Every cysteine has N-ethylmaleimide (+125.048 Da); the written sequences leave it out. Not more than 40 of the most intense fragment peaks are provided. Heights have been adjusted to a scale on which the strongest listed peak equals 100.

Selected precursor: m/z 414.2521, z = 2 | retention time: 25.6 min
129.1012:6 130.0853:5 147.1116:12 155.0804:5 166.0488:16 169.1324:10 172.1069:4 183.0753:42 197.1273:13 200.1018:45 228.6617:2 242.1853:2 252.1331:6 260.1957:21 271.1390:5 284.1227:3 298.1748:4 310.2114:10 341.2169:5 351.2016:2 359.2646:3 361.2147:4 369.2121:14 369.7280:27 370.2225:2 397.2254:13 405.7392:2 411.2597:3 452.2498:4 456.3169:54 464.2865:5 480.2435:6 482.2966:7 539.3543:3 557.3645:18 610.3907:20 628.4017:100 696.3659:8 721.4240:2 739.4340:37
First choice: AQATPVIK
Estimated probability: 99%
Precursor error: -1.9 ppm; Bond coverage: 6 of 7; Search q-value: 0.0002; Protein: Tryptophan--tRNA ligase, cytoplasmic (FGENESH: predicted gene_6.205, A0A0K3CFS6); Residues: 388-395; Neutral mass: 826.490 Da; Order taken from the database: A1-Q2
Marked peaks:
m/z 628.4017: y6
m/z 456.3169: y4
m/z 200.1018: b2
m/z 183.0753: b2-NH3
m/z 739.4340: y7-NH3
m/z 369.7280: y7-H2O++
m/z 260.1957: y2
m/z 610.3907: y6-H2O
m/z 557.3645: y5
m/z 369.2121: int. ATPV
m/z 197.1273: int. PV
m/z 147.1116: y1
m/z 169.1324: int. PV-CO
m/z 310.2114: int. PVI
m/z 129.1012: y1-H2O
m/z 130.0853: y1-NH3
m/z 271.1390: b3
m/z 172.1069: a2
m/z 298.1748: int. TPV
m/z 359.2646: y3
m/z 539.3543: y5-H2O
m/z 411.2597: int. TPVI
m/z 242.1853: y2-H2O
m/z 228.6617: y4++
m/z 370.2225: y7-NH3++
m/z 405.7392: prec-NH3++

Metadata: The study's record names Yarrowia lipolytica and Rhodotorula toruloides. Conditions of this sample: strain: IFO0880; material: cells; method: label-free data-dependent acquisition, Orbitrap Fusion Lumos. Peptides were generated by digestion with trypsin. Ions fragmented via HCD.